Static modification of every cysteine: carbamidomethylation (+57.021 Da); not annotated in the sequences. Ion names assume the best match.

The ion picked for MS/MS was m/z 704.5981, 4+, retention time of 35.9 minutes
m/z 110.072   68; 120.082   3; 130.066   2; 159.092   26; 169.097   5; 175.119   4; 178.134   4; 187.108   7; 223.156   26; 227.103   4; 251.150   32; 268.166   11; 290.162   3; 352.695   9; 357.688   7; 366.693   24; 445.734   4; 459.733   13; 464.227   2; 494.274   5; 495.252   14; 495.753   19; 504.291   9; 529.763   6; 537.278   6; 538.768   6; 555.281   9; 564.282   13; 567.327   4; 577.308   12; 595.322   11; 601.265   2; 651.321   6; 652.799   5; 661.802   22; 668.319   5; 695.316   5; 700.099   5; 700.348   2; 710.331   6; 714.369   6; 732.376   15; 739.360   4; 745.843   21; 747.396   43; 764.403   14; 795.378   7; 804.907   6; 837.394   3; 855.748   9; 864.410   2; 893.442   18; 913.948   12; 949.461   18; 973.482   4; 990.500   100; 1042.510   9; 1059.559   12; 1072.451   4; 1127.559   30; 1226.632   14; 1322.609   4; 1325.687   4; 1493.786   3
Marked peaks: {"175.12": "y1", "537.28": "y5", "651.32": "y6", "764.40": "y7", "893.44": "y8", "990.50": "y9", "495.75": "y9 2+", "1127.56": "y10", "564.28": "y10 2+", "1226.63": "y11", "1325.69": "y12", "1493.79": "y14", "747.40": "y14 2+", "804.91": "y15 2+", "913.95": "y17 2+", "949.46": "y18 2+", "1042.51": "y19 2+", "855.75": "y24 3+", "251.15": "b2", "494.27": "b5", "595.32": "b6", "732.38": "b7", "366.69": "b7 2+", "459.73": "b8 2+", "495.25": "b9 2+", "538.77": "b10 2+", "1322.61": "b12", "661.80": "b12 2+", "710.33": "b13 2+", "745.84": "b14 2+", "795.38": "b15 2+", "973.48": "y9-NH3", "555.28": "y10-H2O 2+", "577.31": "b6-H2O", "714.37": "b7-H2O", "357.69": "b7-H2O 2+", "529.76": "b10-H2O 2+", "652.80": "b12-H2O 2+", "223.16": "a2", "567.33": "a6", "700.10": "prec-H2O 4+", "700.35": "prec-NH3 4+", "169.10": "int. PA", "227.10": "int. PE", "268.17": "int. PAV", "504.29": "int. PAVVH", "110.07": "immonium H", "159.09": "immonium W"}
Putative peptide: HLTAATHWASMDPAVVHPELNGAAYR (99%)
Modifications: none
Error: -1.0 ppm
Explained intensity: 91%
Organism: Homo sapiens
Precursor neutral mass: 2814.363 Da

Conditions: The sample was sourced from Homo sapiens. Fragmentation mode: HCD.